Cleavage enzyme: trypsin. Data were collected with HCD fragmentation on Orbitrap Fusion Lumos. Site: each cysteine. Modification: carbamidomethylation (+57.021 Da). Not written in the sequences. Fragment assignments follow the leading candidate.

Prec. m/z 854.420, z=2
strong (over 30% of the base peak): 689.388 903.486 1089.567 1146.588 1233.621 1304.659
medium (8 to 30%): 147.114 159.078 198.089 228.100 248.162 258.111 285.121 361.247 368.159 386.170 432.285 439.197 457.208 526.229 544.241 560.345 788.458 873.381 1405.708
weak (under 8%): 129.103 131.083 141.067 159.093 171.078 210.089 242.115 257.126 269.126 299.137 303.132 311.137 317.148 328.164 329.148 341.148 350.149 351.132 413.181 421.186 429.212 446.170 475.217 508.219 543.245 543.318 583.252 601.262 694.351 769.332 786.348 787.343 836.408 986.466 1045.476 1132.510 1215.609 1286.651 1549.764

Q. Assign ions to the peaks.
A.
mz,ion
147.11,y1 +K
248.16,y2 +T
361.25,y3 +L
432.29,y4 +A
560.35,y5 +Q
689.39,y6 +E
788.46,y7 +V
903.49,y8 +D
1089.57,y9 +W
1146.59,y10 +G
1233.62,y11 +S
1304.66,y12 +A
1405.71,y13 +T
1549.76,y15 +GS
159.08,b2 +GT
303.13,b4 +GS
475.22,b6 +TA
129.10,y1-H2O
543.32,y5-NH3
1215.61,y11-H2O
1286.65,y12-H2O
694.35,y13-H2O++
141.07,b2-H2O
198.09,b3-H2O
285.12,b4-H2O
386.17,b5-H2O
457.21,b6-H2O
544.24,b7-H2O
601.26,b8-H2O
787.34,b9-H2O
131.08,a2
258.11,internal EQ
311.14,internal EQA-H2O
317.15,internal GSTA
329.15,internal EQA
446.17,internal SGWD
159.09,imm(W)

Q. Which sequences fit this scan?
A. GTGSTASGWDVEQALTK [99%]